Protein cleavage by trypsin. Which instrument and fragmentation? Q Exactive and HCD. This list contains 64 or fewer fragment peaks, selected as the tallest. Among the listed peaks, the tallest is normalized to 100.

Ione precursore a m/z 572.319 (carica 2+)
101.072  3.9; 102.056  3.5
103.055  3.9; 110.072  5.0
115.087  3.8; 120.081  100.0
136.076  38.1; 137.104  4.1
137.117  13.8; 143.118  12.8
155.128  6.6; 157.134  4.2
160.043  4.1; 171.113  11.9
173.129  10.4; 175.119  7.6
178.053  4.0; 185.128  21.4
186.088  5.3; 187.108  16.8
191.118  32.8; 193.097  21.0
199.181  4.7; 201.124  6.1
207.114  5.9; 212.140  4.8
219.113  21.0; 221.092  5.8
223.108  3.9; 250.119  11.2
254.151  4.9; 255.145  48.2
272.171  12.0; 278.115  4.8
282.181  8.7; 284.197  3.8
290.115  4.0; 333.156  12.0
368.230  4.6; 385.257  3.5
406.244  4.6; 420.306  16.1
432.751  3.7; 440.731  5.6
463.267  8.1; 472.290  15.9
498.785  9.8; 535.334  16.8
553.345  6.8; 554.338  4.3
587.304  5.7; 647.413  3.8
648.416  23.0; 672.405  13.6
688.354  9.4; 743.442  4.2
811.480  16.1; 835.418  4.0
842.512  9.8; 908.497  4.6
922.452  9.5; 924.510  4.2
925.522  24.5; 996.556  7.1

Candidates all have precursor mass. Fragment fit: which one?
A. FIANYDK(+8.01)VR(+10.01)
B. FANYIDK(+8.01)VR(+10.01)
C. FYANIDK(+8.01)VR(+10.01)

B
Count of matched b and y ions: 6 for A, 13 for B and 7 for C.

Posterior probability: 99%
What each peak is: {"185.128": "y1+", "284.197": "y2+", "420.306": "y3+", "535.334": "y4+", "648.416": "y5+", "811.480": "y6+", "406.244": "y6++", "925.522": "y7+", "463.267": "y7++", "996.556": "y8+", "498.785": "y8++", "219.113": "b2+", "333.156": "b3+", "908.497": "y7-NH3+", "191.118": "a2+", "186.088": "internal AN", "250.119": "internal NY-CO", "278.115": "internal NY", "120.081": "Imm-F", "136.076": "Imm-Y"}